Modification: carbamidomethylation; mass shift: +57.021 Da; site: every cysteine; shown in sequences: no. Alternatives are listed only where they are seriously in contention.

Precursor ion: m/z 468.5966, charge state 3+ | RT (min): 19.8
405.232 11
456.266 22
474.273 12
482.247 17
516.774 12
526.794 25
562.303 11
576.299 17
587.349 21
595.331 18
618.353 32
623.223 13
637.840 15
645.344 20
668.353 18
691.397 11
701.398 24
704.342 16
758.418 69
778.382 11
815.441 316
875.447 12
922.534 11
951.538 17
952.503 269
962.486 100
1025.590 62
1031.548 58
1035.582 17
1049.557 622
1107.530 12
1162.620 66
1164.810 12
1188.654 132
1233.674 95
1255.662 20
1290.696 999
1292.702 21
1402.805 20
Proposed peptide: LGALPHGGGGIGLER [99%]
Theoretical neutral mass: 1402.7681 Da | Precursor error: -0.1 ppm | Share of listed intensity explained: 77% | Bonds covered: 9 of 14 | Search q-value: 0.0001 | Measured neutral mass: 1402.768 Da
Peak labels:
405.232 11 n/a
456.266 22 n/a
474.273 12 y4
482.247 17 n/a
516.774 12 y11-NH3++
526.794 25 n/a
562.303 11 n/a
576.299 17 n/a
587.349 21 y5
595.331 18 n/a
618.353 32 n/a
623.223 13 n/a
637.840 15 n/a
645.344 20 n/a
668.353 18 n/a
691.397 11 n/a
701.398 24 y7
704.342 16 n/a
758.418 69 y8
778.382 11 n/a
815.441 316 y9
875.447 12 n/a
922.534 11 n/a
951.538 17 n/a
952.503 269 y10
962.486 100 n/a
1025.590 62 n/a
1031.548 58 y11-H2O
1035.582 17 n/a
1049.557 622 y11
1107.530 12 n/a
1162.620 66 n/a
1164.810 12 n/a
1188.654 132 n/a
1233.674 95 y13
1255.662 20 n/a
1290.696 999 y14
1292.702 21 n/a
1402.805 20 n/a

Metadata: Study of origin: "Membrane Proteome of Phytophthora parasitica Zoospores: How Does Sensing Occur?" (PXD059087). The sample material stems from Phytophthora nicotianae. Sample details: material: zoospore flagella membrane fraction; time: zoospore stage; medium: V8 liquid medium, then 2% water agar for 7 days, zoospores released in water; extract: membrane-enriched (Mem-PER), SDS-PAGE gel band in-gel tryptic digest. Proteins were digested with trypsin. Data were collected on timsTOF Pro.